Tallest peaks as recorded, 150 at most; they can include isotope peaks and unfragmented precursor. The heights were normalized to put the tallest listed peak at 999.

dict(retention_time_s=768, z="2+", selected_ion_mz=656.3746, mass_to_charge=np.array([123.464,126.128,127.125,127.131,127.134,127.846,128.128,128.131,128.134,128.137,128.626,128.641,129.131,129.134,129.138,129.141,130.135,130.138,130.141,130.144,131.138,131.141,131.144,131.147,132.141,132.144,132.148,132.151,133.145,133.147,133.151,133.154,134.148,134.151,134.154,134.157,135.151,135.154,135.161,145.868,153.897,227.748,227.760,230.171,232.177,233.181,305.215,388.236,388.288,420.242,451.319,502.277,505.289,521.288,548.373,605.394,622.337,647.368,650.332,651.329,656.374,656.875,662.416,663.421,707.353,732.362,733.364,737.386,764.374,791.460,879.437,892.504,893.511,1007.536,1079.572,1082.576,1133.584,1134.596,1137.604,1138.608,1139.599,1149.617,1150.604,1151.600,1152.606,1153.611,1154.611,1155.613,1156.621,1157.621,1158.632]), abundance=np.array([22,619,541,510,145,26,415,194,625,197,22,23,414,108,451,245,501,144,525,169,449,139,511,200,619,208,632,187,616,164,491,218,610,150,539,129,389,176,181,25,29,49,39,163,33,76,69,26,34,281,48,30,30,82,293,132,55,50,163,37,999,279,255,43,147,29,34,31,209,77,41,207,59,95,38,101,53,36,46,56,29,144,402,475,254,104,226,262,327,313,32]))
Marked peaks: 451.319 is y1, 548.373 is y2, 605.394 is y3, 892.504 is y6, 420.242 is b1, 707.353 is b4, 764.374 is b5, 647.368 is precursor-H2O(2+), 656.374 is precursor(2+), 305.215 is cleaved tag, 126.128 is tag reporter, 127.125 is tag reporter, 127.131 is tag reporter, 127.134 is tag reporter, 128.128 is tag reporter, 128.131 is tag reporter, 128.134 is tag reporter, 128.137 is tag reporter, 129.131 is tag reporter, 129.134 is tag reporter, 129.138 is tag reporter, 129.141 is tag reporter, 130.135 is tag reporter, 130.138 is tag reporter, 130.141 is tag reporter, 130.144 is tag reporter, 131.138 is tag reporter, 131.141 is tag reporter, 131.144 is tag reporter, 131.147 is tag reporter, 132.141 is tag reporter, 132.144 is tag reporter, 132.148 is tag reporter, 132.151 is tag reporter, 133.145 is tag reporter, 133.147 is tag reporter, 133.151 is tag reporter, 133.154 is tag reporter, 134.148 is tag reporter, 134.151 is tag reporter, 134.154 is tag reporter, 134.157 is tag reporter, 135.151 is tag reporter, 135.154 is tag reporter, 135.161 is tag reporter, 656.875 is precursor(2+) iso1, 893.511 is y6 iso1
Top candidate: [+304.2071]-DSAEGPK[+304.2071]
Match probability: 0.85
Other candidates: none close
Modified residues: a TMTpro tag on the N-terminus and a TMTpro tag on K7; Elemental formula: C44[13C]14H96N10[15N]4O19; Error: +1.5 ppm; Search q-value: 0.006; From protein: PR domain zinc finger protein 2 (PRDM2, Q13029); Location: 204-210; Taxon: Homo sapiens; Precursor neutral mass: 1310.735 Da; Residues whose order the peaks leave open: S2-E4

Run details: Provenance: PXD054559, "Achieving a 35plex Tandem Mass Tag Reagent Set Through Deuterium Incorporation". The sample material stems from Homo sapiens. Sample details: material: cells. The proteins were cleaved with trypsin. Note that fragmentation was by HCD.